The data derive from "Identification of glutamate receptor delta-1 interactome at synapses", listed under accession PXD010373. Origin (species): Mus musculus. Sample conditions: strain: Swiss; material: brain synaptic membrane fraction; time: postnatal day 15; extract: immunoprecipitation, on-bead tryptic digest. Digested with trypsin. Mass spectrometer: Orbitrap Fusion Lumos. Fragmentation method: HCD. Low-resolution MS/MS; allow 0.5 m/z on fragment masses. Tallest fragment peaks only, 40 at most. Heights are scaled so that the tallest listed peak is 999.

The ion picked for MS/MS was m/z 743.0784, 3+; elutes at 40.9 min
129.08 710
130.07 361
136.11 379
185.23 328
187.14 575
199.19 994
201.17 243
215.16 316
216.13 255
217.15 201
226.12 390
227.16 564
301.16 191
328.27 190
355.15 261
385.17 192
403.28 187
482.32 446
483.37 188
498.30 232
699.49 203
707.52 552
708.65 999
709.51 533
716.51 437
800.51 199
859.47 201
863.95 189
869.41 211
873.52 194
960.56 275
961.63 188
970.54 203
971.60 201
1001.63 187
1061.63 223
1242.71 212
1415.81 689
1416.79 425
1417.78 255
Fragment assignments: {"y3 +KQK": 403.28, "y7": 859.47, "y8 +T": 960.56, "y9 +T": 1061.63, "y12 +PQE": 1415.81, "y12(2+)": 708.65, "y14(2+) +LA": 800.51, "b2 +II": 227.16, "b3 +T": 328.27, "y1-H2O": 129.08, "y3-H2O": 385.17, "y4-H2O": 498.30, "b5-NH3": 482.32, "a2": 199.19, "y12-H2O(2+) or y19-H2O(3+)": 699.49, "b5-NH3 isotope": 483.37, "y8 isotope": 961.63, "y12 isotope": 1416.79}
Sequence: IITNGELAPQETTITEIKQK
Conf.: probable, 90%
Also possible: n/a
Chemical formula: C97H167N25O34 | Calculated monoisotopic mass: 2226.2107 Da | Mass error: +1.2 ppm | Backbone bonds with an ion: 8 of 19 | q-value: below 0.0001 | Observed mass: 2226.213 Da